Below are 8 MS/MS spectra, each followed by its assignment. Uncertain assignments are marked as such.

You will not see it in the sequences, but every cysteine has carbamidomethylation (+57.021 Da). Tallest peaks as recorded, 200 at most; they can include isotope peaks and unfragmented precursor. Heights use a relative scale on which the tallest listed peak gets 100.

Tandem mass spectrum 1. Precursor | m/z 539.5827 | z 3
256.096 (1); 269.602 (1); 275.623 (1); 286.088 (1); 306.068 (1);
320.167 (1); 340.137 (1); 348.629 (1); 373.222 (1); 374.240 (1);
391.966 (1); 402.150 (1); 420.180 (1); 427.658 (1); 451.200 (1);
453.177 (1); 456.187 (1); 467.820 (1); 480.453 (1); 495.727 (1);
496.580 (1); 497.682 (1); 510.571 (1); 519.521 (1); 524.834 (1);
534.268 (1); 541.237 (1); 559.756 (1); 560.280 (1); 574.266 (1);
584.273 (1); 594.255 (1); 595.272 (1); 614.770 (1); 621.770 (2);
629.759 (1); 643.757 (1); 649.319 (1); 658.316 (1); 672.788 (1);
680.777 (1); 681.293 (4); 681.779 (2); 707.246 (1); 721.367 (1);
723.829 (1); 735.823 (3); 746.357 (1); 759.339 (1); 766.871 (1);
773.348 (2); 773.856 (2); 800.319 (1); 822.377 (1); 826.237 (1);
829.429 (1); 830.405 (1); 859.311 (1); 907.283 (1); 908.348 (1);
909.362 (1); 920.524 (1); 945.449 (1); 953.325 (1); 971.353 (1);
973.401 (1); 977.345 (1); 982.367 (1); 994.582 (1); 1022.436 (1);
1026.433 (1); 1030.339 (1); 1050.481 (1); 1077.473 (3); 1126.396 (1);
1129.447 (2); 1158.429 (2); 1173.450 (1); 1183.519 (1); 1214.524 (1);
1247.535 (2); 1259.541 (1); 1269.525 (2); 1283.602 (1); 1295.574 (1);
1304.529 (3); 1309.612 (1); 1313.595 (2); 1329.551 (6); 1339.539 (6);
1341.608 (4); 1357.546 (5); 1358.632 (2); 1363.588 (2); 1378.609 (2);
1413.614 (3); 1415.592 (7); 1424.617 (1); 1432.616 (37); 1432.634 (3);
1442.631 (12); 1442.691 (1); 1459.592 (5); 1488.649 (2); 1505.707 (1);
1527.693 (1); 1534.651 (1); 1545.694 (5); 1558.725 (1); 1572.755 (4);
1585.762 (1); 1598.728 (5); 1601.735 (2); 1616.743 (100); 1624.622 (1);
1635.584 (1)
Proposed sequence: no reliable match

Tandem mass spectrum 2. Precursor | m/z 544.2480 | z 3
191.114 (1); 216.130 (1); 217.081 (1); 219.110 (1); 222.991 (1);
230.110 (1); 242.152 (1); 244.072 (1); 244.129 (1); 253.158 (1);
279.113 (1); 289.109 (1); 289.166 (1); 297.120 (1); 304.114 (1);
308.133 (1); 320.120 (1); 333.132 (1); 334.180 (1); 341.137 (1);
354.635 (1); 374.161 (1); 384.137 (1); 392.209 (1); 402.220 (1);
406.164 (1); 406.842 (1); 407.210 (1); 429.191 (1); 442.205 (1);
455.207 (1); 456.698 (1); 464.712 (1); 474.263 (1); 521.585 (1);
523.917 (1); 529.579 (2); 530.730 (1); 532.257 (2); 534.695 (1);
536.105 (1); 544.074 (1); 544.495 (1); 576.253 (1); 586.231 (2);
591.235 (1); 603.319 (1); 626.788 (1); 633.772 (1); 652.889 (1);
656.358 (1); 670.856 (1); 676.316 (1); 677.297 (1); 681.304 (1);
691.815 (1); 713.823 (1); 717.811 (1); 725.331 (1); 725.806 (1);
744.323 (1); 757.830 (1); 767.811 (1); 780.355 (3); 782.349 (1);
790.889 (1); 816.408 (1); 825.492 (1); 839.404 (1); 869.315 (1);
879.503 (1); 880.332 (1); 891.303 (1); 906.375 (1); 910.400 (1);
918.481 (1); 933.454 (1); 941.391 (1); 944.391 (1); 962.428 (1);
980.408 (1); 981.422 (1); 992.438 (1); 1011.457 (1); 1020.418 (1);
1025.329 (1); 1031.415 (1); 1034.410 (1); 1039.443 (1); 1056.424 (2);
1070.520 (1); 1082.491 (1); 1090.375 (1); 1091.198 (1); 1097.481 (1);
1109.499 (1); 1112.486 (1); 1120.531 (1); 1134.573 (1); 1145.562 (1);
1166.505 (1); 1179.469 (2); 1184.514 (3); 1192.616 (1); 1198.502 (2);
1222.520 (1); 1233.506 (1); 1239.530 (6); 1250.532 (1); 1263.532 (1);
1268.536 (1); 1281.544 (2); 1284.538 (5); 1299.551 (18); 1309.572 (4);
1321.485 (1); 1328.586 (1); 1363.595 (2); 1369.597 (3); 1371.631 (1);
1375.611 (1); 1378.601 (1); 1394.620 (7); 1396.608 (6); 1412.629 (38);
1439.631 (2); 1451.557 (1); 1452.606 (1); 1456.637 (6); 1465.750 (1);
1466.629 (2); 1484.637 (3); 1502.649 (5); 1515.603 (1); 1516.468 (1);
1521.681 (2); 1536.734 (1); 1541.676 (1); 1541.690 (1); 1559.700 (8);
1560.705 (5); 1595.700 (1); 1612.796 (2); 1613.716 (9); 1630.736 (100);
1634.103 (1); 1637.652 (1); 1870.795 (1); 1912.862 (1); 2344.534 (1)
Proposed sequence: no confident match

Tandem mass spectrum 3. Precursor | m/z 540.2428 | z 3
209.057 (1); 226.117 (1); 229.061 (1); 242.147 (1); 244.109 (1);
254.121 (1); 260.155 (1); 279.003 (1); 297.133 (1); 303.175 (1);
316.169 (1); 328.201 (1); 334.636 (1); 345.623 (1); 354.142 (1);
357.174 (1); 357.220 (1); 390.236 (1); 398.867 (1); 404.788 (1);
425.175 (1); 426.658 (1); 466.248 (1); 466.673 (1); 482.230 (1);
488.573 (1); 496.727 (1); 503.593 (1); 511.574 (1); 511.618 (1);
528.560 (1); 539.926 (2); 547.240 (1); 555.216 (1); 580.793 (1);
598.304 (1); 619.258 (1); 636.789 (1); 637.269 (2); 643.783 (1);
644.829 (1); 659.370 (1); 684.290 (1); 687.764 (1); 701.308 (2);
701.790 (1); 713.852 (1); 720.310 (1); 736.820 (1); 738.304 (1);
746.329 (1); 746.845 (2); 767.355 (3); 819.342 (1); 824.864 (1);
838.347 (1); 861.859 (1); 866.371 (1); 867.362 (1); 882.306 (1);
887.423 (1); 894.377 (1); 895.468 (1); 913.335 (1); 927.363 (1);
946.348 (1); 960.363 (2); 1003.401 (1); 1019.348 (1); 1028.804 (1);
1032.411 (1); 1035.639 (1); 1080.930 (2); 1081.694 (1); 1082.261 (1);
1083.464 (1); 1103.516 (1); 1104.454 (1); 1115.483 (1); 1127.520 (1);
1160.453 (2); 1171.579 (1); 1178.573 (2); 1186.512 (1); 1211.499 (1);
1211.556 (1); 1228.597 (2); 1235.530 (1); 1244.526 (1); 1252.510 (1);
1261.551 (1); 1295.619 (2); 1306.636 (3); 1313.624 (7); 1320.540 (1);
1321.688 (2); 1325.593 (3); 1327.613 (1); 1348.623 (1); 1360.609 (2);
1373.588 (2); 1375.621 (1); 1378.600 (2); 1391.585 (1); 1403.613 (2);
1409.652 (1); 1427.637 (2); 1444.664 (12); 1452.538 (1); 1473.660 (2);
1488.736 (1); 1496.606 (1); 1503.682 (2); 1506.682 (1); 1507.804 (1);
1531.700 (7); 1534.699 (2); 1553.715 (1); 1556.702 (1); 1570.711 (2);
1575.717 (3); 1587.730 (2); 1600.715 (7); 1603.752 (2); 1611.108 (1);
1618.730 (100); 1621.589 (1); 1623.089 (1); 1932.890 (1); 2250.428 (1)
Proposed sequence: SSMSVTSLEAELQAK, carrying a calcium ion in place of two protons (+37.947 Da) at an undetermined site - tentative, 40%
Annotated peaks:
ion	m/z
y6	659.370
y10	1127.520
y12 +SV	1313.624
y13 +M	1444.664
y13(3+)	482.230
y14 +S	1531.700
b9	960.363
b11 +AE	1160.453
y12-H2O	1295.619
y13-NH3	1427.637
p	1618.730

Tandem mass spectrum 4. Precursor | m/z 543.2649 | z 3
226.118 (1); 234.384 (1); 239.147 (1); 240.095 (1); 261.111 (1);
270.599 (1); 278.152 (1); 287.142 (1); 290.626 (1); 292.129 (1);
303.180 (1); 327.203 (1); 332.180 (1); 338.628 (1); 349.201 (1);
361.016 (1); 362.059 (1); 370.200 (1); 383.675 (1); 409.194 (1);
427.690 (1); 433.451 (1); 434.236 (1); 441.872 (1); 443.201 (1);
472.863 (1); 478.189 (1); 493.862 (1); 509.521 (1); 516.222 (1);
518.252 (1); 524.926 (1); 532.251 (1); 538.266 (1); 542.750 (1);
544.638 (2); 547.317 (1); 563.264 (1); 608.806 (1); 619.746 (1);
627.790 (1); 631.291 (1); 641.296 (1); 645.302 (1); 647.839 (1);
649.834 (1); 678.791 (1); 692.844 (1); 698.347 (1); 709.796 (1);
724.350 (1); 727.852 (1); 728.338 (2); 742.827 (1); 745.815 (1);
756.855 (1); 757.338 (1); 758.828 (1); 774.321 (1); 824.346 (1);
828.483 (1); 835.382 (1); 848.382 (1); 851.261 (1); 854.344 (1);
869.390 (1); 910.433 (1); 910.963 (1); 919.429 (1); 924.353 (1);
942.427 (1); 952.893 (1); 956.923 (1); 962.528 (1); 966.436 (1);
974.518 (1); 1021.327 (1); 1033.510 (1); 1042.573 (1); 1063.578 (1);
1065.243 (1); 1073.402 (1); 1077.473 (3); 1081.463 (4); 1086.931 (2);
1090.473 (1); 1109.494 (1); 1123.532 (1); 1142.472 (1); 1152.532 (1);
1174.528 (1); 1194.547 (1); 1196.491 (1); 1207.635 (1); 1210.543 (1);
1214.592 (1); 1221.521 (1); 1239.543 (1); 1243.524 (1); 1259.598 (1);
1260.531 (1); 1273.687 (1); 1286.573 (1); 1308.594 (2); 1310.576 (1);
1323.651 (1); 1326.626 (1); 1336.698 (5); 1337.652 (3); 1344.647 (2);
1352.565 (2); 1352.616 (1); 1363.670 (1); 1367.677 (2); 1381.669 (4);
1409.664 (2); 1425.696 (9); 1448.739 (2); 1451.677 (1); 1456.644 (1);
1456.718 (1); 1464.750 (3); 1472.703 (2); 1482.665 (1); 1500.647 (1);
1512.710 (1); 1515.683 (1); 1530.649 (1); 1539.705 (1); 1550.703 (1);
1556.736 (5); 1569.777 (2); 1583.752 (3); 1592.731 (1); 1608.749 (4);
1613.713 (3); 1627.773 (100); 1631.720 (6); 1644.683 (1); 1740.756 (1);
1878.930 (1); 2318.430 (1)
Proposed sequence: SMSRAFEHHRVDR - doubtful, 30%; else AMGAAQVVVTDLSATR + a calcium ion in place of two protons (+37.947 Da) (site open) - doubtful, 20%
More than one sequence is compatible with the scan.
Annotated peaks for the first candidate:
ion	m/z
b5-NH3	516.222

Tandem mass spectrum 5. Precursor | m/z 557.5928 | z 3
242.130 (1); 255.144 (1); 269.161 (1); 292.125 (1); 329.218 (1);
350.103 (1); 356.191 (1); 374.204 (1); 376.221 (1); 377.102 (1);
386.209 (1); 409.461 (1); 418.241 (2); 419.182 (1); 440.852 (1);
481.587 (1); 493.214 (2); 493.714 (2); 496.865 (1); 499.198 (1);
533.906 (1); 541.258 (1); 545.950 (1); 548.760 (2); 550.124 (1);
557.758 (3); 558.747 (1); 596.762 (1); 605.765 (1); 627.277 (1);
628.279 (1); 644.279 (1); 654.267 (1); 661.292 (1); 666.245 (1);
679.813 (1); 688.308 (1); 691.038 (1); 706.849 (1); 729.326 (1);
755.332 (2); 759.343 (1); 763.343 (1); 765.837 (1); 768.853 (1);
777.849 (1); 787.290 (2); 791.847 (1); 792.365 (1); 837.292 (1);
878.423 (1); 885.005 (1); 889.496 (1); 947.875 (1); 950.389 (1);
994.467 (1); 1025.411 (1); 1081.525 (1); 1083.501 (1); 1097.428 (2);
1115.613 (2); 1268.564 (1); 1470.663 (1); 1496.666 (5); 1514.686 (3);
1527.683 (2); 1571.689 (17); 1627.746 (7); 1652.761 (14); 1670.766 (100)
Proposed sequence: VGGTSDVEVNEKKDR plus a calcium ion in place of two protons (+37.947 Da), site not determined - doubtful, 35%
Annotated peaks:
ion	m/z
y3 +KDR	418.241
y12(2+)	729.326
y13 +G	1514.686
y14 +G	1571.689
b12(2+)	627.277
b14 +KD	1496.666
y6-H2O(2+)	386.209
y14-NH3(2+)	777.849
p	1670.766

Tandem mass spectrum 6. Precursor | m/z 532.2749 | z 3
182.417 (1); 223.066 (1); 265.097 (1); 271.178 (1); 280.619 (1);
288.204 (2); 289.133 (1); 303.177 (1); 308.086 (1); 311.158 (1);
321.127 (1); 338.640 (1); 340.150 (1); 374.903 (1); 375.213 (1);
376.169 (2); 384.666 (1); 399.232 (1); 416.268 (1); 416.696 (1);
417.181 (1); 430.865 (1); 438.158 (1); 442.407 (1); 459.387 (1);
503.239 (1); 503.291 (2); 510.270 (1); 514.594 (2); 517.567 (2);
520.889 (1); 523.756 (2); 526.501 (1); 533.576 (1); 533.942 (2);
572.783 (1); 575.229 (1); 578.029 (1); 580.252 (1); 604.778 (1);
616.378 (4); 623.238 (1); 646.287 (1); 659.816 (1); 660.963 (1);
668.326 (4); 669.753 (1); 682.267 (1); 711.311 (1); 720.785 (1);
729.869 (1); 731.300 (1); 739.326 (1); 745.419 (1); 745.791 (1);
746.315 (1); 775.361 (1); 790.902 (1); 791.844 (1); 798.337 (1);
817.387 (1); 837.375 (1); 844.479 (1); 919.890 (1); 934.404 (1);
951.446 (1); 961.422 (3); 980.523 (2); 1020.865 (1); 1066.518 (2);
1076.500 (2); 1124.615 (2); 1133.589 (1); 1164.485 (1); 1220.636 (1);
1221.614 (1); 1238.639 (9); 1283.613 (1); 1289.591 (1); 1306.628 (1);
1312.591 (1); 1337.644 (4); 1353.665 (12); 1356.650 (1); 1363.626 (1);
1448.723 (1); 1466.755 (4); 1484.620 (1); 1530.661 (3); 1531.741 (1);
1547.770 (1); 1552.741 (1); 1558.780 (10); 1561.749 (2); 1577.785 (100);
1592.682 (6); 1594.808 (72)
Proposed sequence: QLDDLKVELSQLR with a calcium ion in place of two protons (+37.947 Da) (unlocalised) - fairly confident, 90%
Annotated peaks:
ion	m/z
y2 +LR	288.204
y4 +SQ	503.291
y5 +L	616.378
y6 +E	745.419
y7 +V	844.479
y10 +D(+37.95)LK	1238.639
y11 +D	1353.665
y12 +L	1466.755
b5	623.238
b6(2+) +K	376.169
y2-NH3	271.178
y3-NH3	399.232
y10-H2O	1220.636
y10-NH3	1221.614
y11-H2O(2+)	668.326
y12-H2O	1448.723
b3-NH3	340.150
b7-H2O(2+)	416.696
b8-H2O	961.422
b11-H2O	1289.591
p	1594.808

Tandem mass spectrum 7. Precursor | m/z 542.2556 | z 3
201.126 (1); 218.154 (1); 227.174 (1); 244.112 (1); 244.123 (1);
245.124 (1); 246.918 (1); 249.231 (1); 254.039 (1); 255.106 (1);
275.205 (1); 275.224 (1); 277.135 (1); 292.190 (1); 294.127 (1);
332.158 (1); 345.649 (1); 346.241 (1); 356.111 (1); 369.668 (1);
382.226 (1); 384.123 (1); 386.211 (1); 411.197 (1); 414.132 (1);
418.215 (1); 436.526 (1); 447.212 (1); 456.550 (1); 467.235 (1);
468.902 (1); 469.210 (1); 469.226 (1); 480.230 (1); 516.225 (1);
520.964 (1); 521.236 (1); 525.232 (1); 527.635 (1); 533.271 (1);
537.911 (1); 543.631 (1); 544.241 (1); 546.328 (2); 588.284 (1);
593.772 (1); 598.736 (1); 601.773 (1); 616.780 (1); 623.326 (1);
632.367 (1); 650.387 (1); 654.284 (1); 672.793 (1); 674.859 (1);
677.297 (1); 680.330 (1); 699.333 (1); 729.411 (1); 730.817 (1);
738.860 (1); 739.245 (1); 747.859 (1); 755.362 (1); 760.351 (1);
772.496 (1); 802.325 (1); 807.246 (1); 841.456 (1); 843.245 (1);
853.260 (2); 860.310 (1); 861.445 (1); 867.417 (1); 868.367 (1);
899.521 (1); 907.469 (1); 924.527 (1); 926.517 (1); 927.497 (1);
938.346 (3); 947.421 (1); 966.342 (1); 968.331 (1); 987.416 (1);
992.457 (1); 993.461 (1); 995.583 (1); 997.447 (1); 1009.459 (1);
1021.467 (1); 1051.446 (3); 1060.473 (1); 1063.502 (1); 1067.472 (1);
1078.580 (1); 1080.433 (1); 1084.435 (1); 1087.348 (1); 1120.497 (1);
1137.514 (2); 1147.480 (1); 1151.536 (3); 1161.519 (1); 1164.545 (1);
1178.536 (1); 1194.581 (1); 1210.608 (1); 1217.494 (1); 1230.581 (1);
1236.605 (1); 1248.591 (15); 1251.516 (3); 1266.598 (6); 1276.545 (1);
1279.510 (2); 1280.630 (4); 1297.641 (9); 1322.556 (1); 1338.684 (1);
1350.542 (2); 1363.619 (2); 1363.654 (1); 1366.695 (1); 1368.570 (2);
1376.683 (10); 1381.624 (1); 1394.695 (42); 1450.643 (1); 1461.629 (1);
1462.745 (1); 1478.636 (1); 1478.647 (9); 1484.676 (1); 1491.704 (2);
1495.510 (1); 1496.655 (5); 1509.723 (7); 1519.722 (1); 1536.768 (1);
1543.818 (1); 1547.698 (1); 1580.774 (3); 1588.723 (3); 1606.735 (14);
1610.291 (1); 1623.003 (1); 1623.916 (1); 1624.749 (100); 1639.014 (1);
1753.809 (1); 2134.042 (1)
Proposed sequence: none found

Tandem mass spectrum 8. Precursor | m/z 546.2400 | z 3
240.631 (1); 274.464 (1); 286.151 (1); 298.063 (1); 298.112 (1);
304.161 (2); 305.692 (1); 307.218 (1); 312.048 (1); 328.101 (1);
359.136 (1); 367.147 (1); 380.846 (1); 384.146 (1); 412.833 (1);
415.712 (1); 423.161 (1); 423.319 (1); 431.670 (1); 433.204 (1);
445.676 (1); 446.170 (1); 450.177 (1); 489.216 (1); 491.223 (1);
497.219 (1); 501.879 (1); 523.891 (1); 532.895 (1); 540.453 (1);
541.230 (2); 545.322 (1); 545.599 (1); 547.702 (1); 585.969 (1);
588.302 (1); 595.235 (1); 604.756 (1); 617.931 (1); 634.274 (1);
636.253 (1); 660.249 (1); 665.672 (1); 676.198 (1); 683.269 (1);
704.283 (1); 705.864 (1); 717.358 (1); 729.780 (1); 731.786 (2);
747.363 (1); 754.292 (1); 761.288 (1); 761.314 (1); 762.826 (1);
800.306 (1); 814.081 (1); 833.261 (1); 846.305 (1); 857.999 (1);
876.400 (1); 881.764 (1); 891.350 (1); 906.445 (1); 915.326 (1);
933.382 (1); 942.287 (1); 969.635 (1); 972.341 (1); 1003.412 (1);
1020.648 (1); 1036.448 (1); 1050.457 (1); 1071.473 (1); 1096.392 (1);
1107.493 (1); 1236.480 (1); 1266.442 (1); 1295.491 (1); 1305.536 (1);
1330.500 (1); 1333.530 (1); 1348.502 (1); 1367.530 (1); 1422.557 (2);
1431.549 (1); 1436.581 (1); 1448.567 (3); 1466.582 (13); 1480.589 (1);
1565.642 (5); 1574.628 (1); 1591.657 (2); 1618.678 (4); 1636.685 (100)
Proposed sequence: AVTEQGHELSNEER, carrying a potassium ion in place of a proton (+37.956 Da) at an undetermined site - fairly confident, 90%
Annotated peaks:
ion	m/z
y2 +ER	304.161
y3 +E	433.204
y5 +SN	634.274
y6 +L	747.363
y7 +E	876.400
y11(2+)	683.269
y12 +T	1466.582
y13 +V	1565.642
b7	761.288
b8(2+) +E	445.676
b9 +L	1003.412
b12 +SNE	1333.530
b13(2+) +E	731.786
y2-H2O	286.151
y11-NH3	1348.502
y12-H2O	1448.567
a12	1305.536
p	1636.685

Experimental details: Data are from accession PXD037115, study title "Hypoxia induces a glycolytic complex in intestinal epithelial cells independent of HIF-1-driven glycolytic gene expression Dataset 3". Derived from Homo sapiens. The study asks how hypoxia promotes glycolysis beyond HIF-1-driven transcription of glycolytic enzymes. Rate-limiting glycolytic enzymes were immunoprecipitated from Caco-2 intestinal epithelial cells kept in normoxia or hypoxia (1% O2), and their interactomes were analysed by mass spectrometry. Proteins were cut into peptides with trypsin. The spectra were recorded on Q Exactive. The peak lists were processed by MaxQuant, which moves fragments of known charge to their 1+ m/z.